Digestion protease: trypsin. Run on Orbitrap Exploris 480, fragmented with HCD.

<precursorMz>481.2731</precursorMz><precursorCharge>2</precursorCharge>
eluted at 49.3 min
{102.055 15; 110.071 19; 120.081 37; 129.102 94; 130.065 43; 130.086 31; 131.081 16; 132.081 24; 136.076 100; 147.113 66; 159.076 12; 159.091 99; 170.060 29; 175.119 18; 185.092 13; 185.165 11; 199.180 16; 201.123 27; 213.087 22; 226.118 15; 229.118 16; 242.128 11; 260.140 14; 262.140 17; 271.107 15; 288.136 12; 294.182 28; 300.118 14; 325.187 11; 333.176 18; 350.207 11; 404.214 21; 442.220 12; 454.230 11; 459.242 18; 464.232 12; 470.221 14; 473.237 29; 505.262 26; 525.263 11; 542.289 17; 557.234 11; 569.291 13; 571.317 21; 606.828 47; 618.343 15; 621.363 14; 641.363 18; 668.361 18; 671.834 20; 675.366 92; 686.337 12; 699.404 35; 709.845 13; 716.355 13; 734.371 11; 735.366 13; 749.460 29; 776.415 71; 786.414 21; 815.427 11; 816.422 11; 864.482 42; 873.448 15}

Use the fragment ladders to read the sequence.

Neutral mass 960.532 Da (precursor m/z 481.2731, 2+).

With water plus a proton (19.018) as the starting point, the y ladder from the C-terminus reads:
y1 147.113: +128.095 = K
y2 294.182: +147.069 = F
y 621.363: +327.181 = an unassigned stretch
y 749.460: +128.097 = K
y 864.482: +115.022 = D
From the last y ion up to MH+: 97.06 = P

Starting from a proton (1.007), the b series reads from the N-terminus:
b2 213.087: +212.080 = possibly D + P (order not shown)
b4 470.221: +257.134 = possibly A + W, or E + K, or R + T (order not shown)
b5 569.291: +99.070 = V
b6 668.361: +99.070 = V
b7 815.427: +147.066 = F
Last b ion to MH+ minus water: 128.10 = K

Across the two ladders, b 470.221 to the complement of y 621.363: 129.04 = E

Matched to PDKEVVFK, 960.528 Da calc.

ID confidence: 99%
Peak assignments: 102.055 is imm. E; 120.081 is imm. F; 129.102 is y1-H2O; 130.086 is y1-NH3; 147.113 is y1; 185.092 is a2; 213.087 is b2; 294.182 is y2; 470.221 is b4; 569.291 is b5; 621.363 is y5; 668.361 is b6; 749.460 is y6; 815.427 is b7; 864.482 is y7